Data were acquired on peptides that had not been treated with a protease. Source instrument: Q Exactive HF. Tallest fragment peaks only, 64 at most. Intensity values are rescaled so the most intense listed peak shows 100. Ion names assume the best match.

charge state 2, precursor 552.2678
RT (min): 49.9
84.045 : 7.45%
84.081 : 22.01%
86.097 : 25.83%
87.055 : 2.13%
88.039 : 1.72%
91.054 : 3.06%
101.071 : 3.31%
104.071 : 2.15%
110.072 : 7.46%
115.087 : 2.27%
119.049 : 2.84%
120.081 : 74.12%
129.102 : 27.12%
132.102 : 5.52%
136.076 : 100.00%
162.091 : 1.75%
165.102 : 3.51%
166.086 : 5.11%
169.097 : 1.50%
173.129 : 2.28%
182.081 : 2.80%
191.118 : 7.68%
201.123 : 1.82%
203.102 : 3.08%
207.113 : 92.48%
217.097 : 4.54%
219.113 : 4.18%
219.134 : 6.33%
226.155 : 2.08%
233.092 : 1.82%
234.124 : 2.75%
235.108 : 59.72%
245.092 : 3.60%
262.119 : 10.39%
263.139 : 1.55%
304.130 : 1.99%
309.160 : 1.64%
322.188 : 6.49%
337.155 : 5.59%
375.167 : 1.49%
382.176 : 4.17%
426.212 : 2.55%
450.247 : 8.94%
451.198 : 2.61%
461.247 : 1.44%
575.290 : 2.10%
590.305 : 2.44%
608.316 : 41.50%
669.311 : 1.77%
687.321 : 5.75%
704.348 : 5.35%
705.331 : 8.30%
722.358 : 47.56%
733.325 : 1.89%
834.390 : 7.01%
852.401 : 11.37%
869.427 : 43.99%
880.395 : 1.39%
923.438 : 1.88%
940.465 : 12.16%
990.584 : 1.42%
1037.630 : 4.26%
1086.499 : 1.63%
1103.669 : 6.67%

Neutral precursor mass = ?
The value is 1102.521 Da, the product of (m/z − 1.00728) and 2.

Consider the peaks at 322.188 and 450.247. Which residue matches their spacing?
The distance between the peaks is 128.059, which fits the residue mass of glutamine (Q), 128.059.

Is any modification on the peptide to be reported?
Negative.

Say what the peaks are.
166.086 y(1), 322.188 y(2), 450.247 y(3), 608.316 y(5), 722.358 y(6), 869.427 y(7), 940.465 y(8), 235.108 b(2), 382.176 b(3), 590.305 y(5)-18, 704.348 y(6)-18, 705.331 y(6)-17, 852.401 y(7)-17, 426.212 y(7)-18(2+), 923.438 y(8)-17, 217.097 b(2)-18, 207.113 a(2), 191.118 int(AF-28), 219.113 int(AF), 234.124 int(FN-28), 262.119 int(FN), 84.045 imm Q-17, 87.055 imm N, 101.071 imm Q, 120.081 imm F, 136.076 imm Y

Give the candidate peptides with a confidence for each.
YAFNGTQRF (prob. 99%)

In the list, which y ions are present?
y1, y2, y3, y5, y6, y7 and y8.